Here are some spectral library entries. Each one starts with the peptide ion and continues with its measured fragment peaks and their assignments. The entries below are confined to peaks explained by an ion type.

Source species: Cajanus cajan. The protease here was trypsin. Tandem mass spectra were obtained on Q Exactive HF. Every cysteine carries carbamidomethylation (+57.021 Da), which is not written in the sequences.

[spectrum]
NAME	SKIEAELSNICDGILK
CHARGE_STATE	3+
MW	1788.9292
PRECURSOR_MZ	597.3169
130.0863 [260] [y1-NH3+]
147.1129 [248] [y1+]
216.1345 [176] [b2+]
260.1967 [326] [y2+]
286.1396 [79] [int. DGI]
311.2077 [105] [b3-H2O+]
333.0860 [389] [int. CDG]
430.3018 [334] [y4+]
443.2146 [96] [int. IEAE]
446.1699 [285] [int. ICDG]
458.2583 [94] [b4+]
529.2969 [75] [b5+]
545.3285 [222] [y5+]
640.3307 [102] [b6-H2O+]
658.3409 [375] [b6+]
705.3599 [999] [y6+]
771.4231 [197] [b7+]
818.4465 [323] [y7+]
915.4603 [70] [y8-NH3+]
932.4910 [173] [y8+]
972.4993 [99] [b9+]
1002.4918 [106] [y9-NH3+]
P(correct): 99%

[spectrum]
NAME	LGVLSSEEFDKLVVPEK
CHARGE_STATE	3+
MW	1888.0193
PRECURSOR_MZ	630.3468
130.0865 [128] [y1-NH3+]
143.1182 [92] [a2+]
147.1129 [235] [y1+]
171.1127 [275] [b2+]
258.1447 [111] [y2-H2O+]
270.1809 [271] [b3+]
276.1554 [89] [y2+]
346.1238 [45] [int. SEE]
355.1975 [42] [y3-H2O+]
373.2079 [999] [y3+]
472.2773 [164] [y4+]
684.4290 [88] [y6+]
710.3707 [90] [y12++]
753.8865 [150] [y13++]
810.4338 [41] [y14++]
812.5209 [71] [y7+]
1074.6149 [90] [y9+]
P(correct): 99%

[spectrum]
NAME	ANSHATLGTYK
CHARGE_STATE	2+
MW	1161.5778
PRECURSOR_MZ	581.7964
130.0862 [668] [y1-NH3+]
136.0759 [837] [imm(Y)]
147.1129 [938] [y1+]
186.0878 [398] [b2+]
310.1761 [705] [y2+]
382.1826 [209] [a4+]
410.1780 [446] [b4+]
445.7395 [375] [y8++]
468.2461 [200] [y4+]
481.2154 [224] [b5+]
682.3773 [614] [y6+]
735.4030 [137] [y7-H2O+]
753.4143 [999] [y7+]
835.4087 [384] [b9-H2O+]
890.4717 [136] [y8+]
977.5084 [361] [y9+]
P(correct): 99%